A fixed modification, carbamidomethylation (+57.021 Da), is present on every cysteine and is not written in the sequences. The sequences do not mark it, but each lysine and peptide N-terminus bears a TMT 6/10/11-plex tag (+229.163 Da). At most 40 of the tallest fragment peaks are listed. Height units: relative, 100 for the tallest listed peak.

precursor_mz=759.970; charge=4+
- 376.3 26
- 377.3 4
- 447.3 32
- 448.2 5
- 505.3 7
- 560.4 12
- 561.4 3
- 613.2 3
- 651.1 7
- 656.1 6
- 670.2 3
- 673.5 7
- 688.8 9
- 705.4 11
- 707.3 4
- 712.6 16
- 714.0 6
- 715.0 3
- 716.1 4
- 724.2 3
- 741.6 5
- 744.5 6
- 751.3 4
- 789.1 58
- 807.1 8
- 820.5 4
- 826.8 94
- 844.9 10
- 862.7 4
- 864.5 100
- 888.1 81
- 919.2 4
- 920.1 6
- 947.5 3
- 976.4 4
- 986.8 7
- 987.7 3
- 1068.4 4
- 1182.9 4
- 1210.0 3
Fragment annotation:
- y17++, 864.5
- y2+, 447.3
- y1+, 376.3
- y3+, 560.4
- b9++, 705.4
- y4+, 673.5
- y5+, 744.5
- b8++, 656.1
- y2+ 13C, 448.2
- b14++, 919.2
- b18++, 1068.4
- b13++, 862.7
- y1+ 13C, 377.3
- y3+ 13C, 561.4
Rank 1: VPEKLDAVVIGSGIGGLASAAILAK (99%)
Modifications: only the fixed ones
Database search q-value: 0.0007
Protein's organism: Rattus norvegicus
Observed mass: 3035.851 Da

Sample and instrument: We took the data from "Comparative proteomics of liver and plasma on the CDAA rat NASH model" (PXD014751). Source species: Rattus norvegicus. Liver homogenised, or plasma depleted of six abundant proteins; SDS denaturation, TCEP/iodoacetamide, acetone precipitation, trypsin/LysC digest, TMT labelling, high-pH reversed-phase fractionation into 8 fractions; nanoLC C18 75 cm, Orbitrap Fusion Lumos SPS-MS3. The sample: strain: Han Wistar (RjHan:WI); time: 12 weeks on diet; diet: CDAA and CSAA animals mixed in one TMT plex. Cleaved with trypsin. Instrument and fragmentation method: Orbitrap Fusion Lumos, CID. Fragment tolerance: 0.5 m/z.